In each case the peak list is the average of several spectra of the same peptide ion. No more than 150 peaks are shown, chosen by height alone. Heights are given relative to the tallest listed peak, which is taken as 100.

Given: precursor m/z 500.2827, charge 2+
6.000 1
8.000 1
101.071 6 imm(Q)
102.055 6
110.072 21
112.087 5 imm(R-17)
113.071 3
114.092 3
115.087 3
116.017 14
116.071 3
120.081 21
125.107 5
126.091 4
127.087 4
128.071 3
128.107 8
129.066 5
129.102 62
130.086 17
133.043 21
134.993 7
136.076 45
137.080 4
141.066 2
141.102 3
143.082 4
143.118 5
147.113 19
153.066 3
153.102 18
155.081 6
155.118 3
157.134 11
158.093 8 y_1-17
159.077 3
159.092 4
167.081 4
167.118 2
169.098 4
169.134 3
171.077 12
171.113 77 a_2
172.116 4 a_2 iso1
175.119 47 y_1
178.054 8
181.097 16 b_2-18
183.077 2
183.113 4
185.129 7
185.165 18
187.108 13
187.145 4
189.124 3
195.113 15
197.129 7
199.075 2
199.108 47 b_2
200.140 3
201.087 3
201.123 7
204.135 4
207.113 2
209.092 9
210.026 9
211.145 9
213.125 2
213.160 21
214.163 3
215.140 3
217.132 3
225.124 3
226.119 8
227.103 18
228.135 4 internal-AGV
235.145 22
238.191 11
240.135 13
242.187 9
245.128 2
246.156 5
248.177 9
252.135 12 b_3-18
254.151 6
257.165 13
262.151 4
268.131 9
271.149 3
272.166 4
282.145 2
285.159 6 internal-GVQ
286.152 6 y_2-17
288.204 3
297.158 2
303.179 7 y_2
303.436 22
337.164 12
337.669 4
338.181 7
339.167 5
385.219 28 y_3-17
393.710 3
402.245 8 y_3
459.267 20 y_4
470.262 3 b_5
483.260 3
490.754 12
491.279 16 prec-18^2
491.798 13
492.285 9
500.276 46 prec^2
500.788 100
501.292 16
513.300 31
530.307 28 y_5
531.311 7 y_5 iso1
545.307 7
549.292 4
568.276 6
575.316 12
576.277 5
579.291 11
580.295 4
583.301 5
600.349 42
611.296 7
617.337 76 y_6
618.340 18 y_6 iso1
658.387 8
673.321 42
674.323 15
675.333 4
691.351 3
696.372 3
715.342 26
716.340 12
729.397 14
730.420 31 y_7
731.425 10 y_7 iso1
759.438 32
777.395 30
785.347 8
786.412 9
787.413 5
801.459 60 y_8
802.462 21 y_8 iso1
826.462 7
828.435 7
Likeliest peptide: (ac)-GVALSAGVQR, firm, 99%
Elemental formula: C42H74N14O14
Theoretical neutral mass: 998.5509 Da
Share of listed intensity explained: 33%
Protein: Phosphoenolpyruvate synthase (ppsA, P23538)
Location: 185-194
Order not shown by the fragments: G1-V2

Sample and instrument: Sampled organism(s): Escherichia coli. Fragmentation mode: HCD.